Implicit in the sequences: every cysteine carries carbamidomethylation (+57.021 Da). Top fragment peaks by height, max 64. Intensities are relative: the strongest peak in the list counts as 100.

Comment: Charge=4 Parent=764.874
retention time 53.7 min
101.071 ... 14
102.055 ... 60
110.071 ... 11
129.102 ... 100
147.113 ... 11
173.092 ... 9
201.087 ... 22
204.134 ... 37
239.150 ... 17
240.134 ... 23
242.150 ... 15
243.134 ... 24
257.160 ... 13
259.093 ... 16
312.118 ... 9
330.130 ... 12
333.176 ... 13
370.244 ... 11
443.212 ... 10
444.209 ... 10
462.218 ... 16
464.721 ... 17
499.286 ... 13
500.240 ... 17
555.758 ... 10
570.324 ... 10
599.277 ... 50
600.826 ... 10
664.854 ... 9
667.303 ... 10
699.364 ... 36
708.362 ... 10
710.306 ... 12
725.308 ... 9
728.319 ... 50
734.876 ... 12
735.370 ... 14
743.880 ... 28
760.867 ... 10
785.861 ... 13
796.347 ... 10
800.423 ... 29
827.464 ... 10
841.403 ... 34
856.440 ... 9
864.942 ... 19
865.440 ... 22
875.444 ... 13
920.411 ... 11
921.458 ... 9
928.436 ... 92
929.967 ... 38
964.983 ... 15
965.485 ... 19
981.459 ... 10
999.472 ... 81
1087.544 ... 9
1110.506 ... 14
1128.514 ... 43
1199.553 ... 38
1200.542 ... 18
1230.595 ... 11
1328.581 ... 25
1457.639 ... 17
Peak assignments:
147.11 y1
204.13 y2
333.18 y3
462.22 y4
599.28 y5
728.32 y6
841.40 y7
928.44 y8
464.72 y8 2+
999.47 y9
500.24 y9 2+
1128.51 y10
1199.55 y11
1457.64 y13
785.86 y14 2+
257.16 b2
370.24 b3
499.29 b4
570.32 b5
699.36 b6
827.46 b7
1087.54 b9
708.36 b12 2+
743.88 b13 2+
800.42 b14 2+
864.94 b15 2+
964.98 b17 2+
129.10 y1-H2O
444.21 y4-H2O
710.31 y6-H2O
981.46 y9-H2O
1110.51 y10-H2O
555.76 y10-H2O 2+
920.41 y17-NH3 2+
239.15 b2-H2O
240.13 b2-NH3
734.88 b13-H2O 2+
735.37 b13-NH3 2+
173.09 int. EA-CO
201.09 int. EA
242.15 int. QL
243.13 int. LE
259.09 int. EE
312.12 int. EAE-H2O
330.13 int. EAE
443.21 int. LEAE
101.07 immonium Q
102.06 immonium E
110.07 immonium H
865.44 b15 2+ isotope
965.49 b17 2+ isotope
Peptide matches:
1. KQLEAEKMELQSALEEAEASLEHEEGK (confidence 99%)
PTMs: none | Elemental formula: C128H210N34O50S | Protein match: Myosin-7 (MYH7, P12883) | Location: 1531-1557 | Neutral mass: 3055.467 Da | Order not fixed by the main ion series: K1-Q2, M8-E9, L10-S12

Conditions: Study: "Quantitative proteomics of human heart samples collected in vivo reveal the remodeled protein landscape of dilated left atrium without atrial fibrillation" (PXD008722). The sample comes from Homo sapiens. Conditions of this sample: material: right atrium biopsy; clinical group: mitral valve regurgitation; fraction: 10. The digesting enzyme was trypsin. Acquisition details: instrument Q Exactive, fragmentation HCD.